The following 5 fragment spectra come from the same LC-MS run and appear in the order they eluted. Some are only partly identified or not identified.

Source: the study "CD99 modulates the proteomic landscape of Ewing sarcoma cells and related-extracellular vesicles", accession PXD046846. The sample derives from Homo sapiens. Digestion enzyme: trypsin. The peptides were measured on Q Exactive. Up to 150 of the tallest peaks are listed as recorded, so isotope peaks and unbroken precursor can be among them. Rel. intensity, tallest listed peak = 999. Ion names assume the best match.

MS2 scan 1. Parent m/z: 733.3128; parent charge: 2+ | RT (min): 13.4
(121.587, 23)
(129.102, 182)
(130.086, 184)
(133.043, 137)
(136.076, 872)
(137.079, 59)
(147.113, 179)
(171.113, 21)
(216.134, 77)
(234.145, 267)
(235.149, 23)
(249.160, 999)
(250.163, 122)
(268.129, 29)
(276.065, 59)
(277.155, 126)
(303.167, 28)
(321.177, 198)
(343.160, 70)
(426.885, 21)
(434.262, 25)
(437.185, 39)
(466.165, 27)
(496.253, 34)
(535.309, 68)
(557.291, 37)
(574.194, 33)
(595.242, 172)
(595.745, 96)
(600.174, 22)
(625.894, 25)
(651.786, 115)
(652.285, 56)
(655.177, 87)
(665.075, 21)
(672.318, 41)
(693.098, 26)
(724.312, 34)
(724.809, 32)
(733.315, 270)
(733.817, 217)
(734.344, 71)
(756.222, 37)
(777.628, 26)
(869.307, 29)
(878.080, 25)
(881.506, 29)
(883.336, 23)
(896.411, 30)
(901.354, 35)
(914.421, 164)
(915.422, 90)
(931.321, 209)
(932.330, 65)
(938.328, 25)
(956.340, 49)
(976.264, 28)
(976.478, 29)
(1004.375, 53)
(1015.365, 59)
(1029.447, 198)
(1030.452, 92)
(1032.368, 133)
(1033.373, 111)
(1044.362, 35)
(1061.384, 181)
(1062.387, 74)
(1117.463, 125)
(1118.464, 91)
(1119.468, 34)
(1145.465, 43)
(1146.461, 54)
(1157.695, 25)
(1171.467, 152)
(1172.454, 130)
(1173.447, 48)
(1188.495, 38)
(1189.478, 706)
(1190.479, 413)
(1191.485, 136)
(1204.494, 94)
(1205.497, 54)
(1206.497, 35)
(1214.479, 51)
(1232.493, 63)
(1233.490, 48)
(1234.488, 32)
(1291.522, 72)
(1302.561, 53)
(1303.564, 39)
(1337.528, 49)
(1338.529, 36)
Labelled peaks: 147.113: y(1) +K, 234.145: y(2) +S, 321.177: y(3) +S, 434.262: y(4) +I, 535.309: y(5) +T, 672.318: y(6) +D[+21.9819], 914.421: y(8) +NQ, 1029.447: y(9) +D, 1189.478: y(10) +C[+57.0215], 595.242: y(10)²⁺, 1302.561: y(11) +I, 651.786: y(11)²⁺, 277.155: b(2) +YI, 437.185: b(3) +C[+57.0215], 931.321: b(7), 1032.368: b(8) +T, 1145.465: b(9) +I, 1232.493: b(10) +S, 129.102: y(1)-H2O, 130.086: y(1)-NH3, 216.134: y(2)-H2O, 303.167: y(3)-H2O, 896.411: y(8)-H2O, 1171.467: y(10)-H2O, 1172.454: y(10)-NH3, 1214.479: b(10)-H2O, 249.160: a(2), 1004.375: a(8), 1117.463: a(9), 1204.494: a(10), 724.312: precursor-H2O²⁺, 733.315: precursor²⁺, 276.065: internal C[+57.0215]D, 133.043: imm C(cam), 136.076: imm Y, 137.079: imm Y+i, 235.149: y(2)+i, 250.163: a(2)+i, 595.745: y(10)²⁺+i, 652.285: y(11)²⁺+i, 724.809: precursor-H2O²⁺+i, 733.817: precursor²⁺+i, 915.422: y(8)+i, 932.330: b(7)+i, 1030.452: y(9)+i, 1033.373: b(8)+i, 1118.464: a(9)+i, 1119.468: a(9)+2i, 1146.461: b(9)+i, 1173.447: y(10)-NH3+i, 1190.479: y(10)+i, 1191.485: y(10)+2i, 1205.497: a(10)+i, 1206.497: a(10)+2i, 1233.490: b(10)+i, 1234.488: b(10)+2i, 1303.564: y(11)+i
Proposed peptide: YIC[+57.0215]DNQDTISSK, carrying a sodium ion in place of a proton (+21.982 Da) at an undetermined site (probable, 90%)

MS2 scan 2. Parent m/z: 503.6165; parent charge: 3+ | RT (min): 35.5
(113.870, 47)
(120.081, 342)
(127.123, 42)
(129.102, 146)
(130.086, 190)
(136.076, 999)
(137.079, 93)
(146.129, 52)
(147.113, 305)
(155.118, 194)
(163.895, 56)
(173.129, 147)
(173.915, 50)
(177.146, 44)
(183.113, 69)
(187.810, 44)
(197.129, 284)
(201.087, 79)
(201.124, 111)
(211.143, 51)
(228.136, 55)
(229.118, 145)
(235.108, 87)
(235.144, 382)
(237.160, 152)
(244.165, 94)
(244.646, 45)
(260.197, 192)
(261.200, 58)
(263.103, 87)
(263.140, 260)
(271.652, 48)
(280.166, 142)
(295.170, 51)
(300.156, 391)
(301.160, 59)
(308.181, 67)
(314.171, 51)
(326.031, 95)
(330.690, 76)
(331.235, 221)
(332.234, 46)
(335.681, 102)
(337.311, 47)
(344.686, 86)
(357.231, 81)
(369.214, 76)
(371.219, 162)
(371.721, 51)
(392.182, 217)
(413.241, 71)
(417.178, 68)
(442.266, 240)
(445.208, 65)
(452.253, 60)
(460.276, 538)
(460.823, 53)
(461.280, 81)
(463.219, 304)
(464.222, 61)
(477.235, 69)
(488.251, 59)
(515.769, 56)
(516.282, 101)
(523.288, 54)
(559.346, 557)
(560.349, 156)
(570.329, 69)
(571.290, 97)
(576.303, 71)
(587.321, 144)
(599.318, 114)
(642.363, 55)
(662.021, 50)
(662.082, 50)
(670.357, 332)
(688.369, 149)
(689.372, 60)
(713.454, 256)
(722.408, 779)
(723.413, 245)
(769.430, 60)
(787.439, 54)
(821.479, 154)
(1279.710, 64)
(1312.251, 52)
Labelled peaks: 147.113: y(1) +K, 260.197: y(2) +I, 331.235: y(3) +A, 460.276: y(4) +E, 559.346: y(5) +V, 722.408: y(6) +Y, 821.479: y(7) +V, 369.214: b(3) +[+26.0157]-VKD, 516.282: b(4) +F, 587.321: b(5) +A, 688.369: b(6) +T, 344.686: b(6)²⁺, 787.439: b(7) +V, 129.102: y(1)-H2O, 130.086: y(1)-NH3, 442.266: y(4)-H2O, 237.160: b(2)-NH3, 670.357: b(6)-H2O, 335.681: b(6)-H2O²⁺, 769.430: b(7)-H2O, 173.129: internal TV-CO, 183.113: internal TV-H2O, 201.087: internal EA, 201.124: internal TV, 229.118: internal VE, 235.108: internal DF-CO, 235.144: internal VY-CO, 263.103: internal DF, 263.140: internal VY, 300.156: internal VEA, 314.171: internal EAI, 392.182: internal YVE, 413.241: internal VEAI, 463.219: internal YVEA, 120.081: imm F, 136.076: imm Y, 137.079: imm Y+i, 261.200: y(2)+i, 301.160: internal VEA+i, 461.280: y(4)+i, 464.222: internal YVEA+i, 560.349: y(5)+i, 689.372: b(6)+i, 723.413: y(6)+i
Proposed peptide: [+26.0157]-VKDFATVYVEAIK (likely, 80%)

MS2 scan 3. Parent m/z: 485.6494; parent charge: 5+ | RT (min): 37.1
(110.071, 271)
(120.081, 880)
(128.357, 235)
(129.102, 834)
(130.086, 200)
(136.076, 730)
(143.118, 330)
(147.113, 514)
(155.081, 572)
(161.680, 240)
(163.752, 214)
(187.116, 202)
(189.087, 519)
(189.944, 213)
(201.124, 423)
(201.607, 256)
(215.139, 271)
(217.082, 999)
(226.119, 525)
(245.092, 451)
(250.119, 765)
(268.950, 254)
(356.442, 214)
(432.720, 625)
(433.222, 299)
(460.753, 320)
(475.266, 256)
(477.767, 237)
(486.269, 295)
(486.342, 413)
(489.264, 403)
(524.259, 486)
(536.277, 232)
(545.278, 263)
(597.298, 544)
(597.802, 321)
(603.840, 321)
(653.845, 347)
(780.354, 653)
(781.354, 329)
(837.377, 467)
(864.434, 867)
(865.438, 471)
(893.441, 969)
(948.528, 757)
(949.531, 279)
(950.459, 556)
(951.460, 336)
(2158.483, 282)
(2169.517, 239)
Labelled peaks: 147.113: y(1) +K, 864.434: y(7), 432.720: y(7)²⁺, 489.264: y(8)²⁺ +L, 597.298: y(10)²⁺ +SE, 653.845: y(11)²⁺ +L, 780.354: b(7), 893.441: b(8) +L, 524.259: b(10)²⁺ +PG, 129.102: y(1)-H2O, 130.086: y(1)-NH3, 545.278: y(9)-NH3²⁺, 143.118: a(2), 865.438: a(8), 226.119: internal PGA, 110.071: imm H, 433.222: y(7)²⁺+i, 597.802: y(10)²⁺+i, 781.354: b(7)+i
Proposed peptide: AVEHLDDLPGALSELSDLH[+57.0215]AHK (unlikely, 15%); or AVEHLDDLPGALSELSDLHAH[+57.0215]K (unlikely, 15%); or AVEHLDDLPGALSELSD[+57.0215]LHAHK (unlikely, 5%)

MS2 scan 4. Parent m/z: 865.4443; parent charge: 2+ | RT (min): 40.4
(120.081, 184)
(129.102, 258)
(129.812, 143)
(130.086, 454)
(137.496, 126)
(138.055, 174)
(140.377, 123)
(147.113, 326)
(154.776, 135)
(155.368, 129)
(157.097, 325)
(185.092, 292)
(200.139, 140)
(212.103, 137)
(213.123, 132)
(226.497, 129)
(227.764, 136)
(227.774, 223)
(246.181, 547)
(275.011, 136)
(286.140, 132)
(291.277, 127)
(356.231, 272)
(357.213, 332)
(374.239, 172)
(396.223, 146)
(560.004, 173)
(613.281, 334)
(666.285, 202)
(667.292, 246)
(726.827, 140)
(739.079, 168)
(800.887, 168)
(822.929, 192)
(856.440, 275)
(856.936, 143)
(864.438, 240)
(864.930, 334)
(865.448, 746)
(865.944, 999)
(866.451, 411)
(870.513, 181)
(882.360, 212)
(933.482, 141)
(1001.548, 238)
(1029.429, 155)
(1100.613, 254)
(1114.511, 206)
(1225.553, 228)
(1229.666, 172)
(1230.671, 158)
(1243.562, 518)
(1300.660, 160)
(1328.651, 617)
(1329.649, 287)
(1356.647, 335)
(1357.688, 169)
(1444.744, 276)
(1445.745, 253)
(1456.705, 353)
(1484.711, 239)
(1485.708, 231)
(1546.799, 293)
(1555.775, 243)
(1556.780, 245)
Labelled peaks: none
Proposed peptide: not identified

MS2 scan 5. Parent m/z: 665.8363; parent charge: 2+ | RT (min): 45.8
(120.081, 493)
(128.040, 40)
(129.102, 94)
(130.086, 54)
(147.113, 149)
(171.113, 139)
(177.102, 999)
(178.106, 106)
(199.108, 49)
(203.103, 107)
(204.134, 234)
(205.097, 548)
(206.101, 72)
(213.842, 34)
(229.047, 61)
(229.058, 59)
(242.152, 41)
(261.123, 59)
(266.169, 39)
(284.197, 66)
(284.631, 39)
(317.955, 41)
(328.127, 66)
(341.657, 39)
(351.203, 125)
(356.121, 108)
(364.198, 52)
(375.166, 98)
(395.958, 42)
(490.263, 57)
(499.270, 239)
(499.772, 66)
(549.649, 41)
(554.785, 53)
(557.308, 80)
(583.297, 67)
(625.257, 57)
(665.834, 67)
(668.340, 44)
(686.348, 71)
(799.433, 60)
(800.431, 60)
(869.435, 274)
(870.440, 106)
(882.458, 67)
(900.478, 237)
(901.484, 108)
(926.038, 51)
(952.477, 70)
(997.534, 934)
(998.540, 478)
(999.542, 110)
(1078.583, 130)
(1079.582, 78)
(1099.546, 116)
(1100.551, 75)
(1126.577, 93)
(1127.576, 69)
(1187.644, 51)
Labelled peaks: 147.113: y(1) +K, 204.134: y(2) +G, 351.203: y(3) +F, 686.348: y(6) +E[+21.9819]AL, 799.433: y(7) +L, 900.478: y(8) +T, 997.534: y(9) +P, 499.270: y(9)²⁺, 1126.577: y(10) +E, 205.097: b(2) +GF, 129.102: y(1)-H2O, 130.086: y(1)-NH3, 668.340: y(6)-H2O, 490.263: y(9)-H2O²⁺, 554.785: y(10)-H2O²⁺, 177.102: a(2), 665.834: precursor²⁺, 171.113: internal PT-CO, 199.108: internal PT, 120.081: imm F, 178.106: a(2)+i, 206.101: b(2)+i, 499.772: y(9)²⁺+i, 800.431: y(7)+i, 901.484: y(8)+i, 998.540: y(9)+i, 999.542: y(9)+2i, 1127.576: y(10)+i
Proposed peptide: GFEPTLEALFGK and a sodium ion in place of a proton (+21.982 Da), position not fixed by the fragments (probable, 90%)